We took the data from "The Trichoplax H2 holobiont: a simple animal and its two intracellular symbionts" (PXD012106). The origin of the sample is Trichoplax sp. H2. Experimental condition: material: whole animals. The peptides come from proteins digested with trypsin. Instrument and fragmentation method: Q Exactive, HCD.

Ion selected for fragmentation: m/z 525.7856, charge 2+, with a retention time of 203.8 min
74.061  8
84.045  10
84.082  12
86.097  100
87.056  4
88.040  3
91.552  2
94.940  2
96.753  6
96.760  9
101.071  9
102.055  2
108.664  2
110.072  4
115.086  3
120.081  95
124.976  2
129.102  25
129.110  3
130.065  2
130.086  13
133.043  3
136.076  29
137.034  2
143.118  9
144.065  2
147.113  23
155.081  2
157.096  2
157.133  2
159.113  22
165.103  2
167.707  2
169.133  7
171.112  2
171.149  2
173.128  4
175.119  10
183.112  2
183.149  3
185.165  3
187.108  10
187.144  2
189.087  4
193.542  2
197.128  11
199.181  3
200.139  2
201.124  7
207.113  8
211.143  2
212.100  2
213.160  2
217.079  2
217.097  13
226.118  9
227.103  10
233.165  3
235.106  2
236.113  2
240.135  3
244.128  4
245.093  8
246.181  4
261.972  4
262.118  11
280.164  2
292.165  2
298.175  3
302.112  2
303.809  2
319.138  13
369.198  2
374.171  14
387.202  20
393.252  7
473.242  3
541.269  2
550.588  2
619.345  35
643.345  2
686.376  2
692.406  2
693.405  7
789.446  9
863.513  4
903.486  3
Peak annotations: y1 +K 147.113; y2 +V 246.181; y3 +F 393.252; y5 +PE 619.345; y7 +GL 789.446; y8 +N 903.486; b2 +FN 262.118; b3 +G 319.138; y1-18 129.102; y1-17 130.086; b2-17 245.093; b3-17 302.112; internal GL-28 143.118; internal GL 171.112; internal LP-28 183.149; internal LP 211.143; internal PE 227.103; internal PEF 374.171; internal PEFV 473.242; E-18 immonium 84.045; K-17 immonium 84.082; L/I immonium 86.097; N immonium 87.056; E immonium 102.055; F immonium 120.081
Best candidate: FNGLPEFVK
Confidence: secure
PTMs: none | Calculated monoisotopic mass: 1049.5546 Da | Error: +2.0 ppm | Matched intensity: 58% | Cleavages seen: 7 of 8 | Residues the ladder does not order: P5-E6